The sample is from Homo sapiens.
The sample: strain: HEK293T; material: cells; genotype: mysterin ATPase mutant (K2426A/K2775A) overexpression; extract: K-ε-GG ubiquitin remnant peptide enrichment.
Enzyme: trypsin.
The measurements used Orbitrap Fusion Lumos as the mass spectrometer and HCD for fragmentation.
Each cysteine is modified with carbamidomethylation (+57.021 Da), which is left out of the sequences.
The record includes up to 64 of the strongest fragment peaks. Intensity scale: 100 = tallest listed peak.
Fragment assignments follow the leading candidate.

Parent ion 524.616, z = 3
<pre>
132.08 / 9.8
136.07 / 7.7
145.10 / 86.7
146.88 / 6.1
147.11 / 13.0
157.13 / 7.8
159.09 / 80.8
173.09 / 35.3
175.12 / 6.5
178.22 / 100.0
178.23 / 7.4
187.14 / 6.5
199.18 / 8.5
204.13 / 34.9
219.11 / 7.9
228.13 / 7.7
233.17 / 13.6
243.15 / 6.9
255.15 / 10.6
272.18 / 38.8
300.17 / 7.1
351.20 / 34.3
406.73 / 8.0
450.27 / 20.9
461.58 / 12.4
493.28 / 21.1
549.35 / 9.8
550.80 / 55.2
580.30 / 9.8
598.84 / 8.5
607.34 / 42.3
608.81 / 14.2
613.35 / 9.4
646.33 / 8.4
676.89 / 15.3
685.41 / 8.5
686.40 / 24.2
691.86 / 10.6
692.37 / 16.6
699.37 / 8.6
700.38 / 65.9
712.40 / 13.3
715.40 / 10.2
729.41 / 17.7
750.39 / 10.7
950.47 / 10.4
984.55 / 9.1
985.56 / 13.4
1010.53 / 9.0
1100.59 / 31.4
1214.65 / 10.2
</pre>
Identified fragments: [(147.11, "y1"), (204.13, "y2"), (351.20, "y3"), (450.27, "y4"), (686.40, "y6"), (985.56, "y8"), (493.28, "y8 2+"), (1100.59, "y9"), (550.80, "y9 2+"), (607.34, "y10 2+"), (700.38, "y11 2+"), (173.09, "b2"), (691.86, "y11-NH3 2+"), (145.10, "a2"), (272.18, "WL-CO internal"), (300.17, "WL internal"), (159.09, "imm. W"), (692.37, "y11-NH3 2+ isotope")]
Likeliest peptide: TAWLDGK[+114.0429]HVVFGK
Match probability: 0.99
Alternatives: none close
Modified residues: a diglycine remnant of ubiquitin on K7; Molecular formula: C73H110N20O19; Calculated monoisotopic mass: 1570.8256 Da; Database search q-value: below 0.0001; Measured neutral mass: 1570.826 Da; Stretches of unproven order: T1-A2, G6-K7, H8-V9